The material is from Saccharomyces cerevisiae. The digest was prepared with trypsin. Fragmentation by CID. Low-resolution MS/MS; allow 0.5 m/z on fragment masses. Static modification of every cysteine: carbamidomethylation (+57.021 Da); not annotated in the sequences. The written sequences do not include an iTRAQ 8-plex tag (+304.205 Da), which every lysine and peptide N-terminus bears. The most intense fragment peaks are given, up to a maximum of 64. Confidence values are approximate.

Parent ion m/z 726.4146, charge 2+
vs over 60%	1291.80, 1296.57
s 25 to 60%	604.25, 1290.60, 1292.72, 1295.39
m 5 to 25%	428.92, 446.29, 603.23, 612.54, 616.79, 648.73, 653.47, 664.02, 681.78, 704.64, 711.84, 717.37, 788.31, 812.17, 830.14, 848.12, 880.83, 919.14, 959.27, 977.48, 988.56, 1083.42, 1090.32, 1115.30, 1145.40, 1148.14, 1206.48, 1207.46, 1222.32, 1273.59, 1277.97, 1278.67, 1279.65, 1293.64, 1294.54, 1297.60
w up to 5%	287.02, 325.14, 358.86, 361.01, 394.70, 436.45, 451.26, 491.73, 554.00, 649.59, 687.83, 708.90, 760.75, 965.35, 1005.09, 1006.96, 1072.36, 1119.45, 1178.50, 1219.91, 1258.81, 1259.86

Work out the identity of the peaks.
- y6, 664.02
- y8 +IA, 848.12
- y9 +E, 977.48
- y10 +L, 1090.32
- b3 +GLE, 604.25
- b5 +IA, 788.31
- b6 +M, 919.14
- b8 +SL, 1119.45
- b9 +S, 1206.48
- y8-H2O, 830.14
- y9-H2O, 959.27
- y10-H2O, 1072.36
- a9, 1178.50

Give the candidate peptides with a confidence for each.
GLEIAMSLSAR (confidence 99%)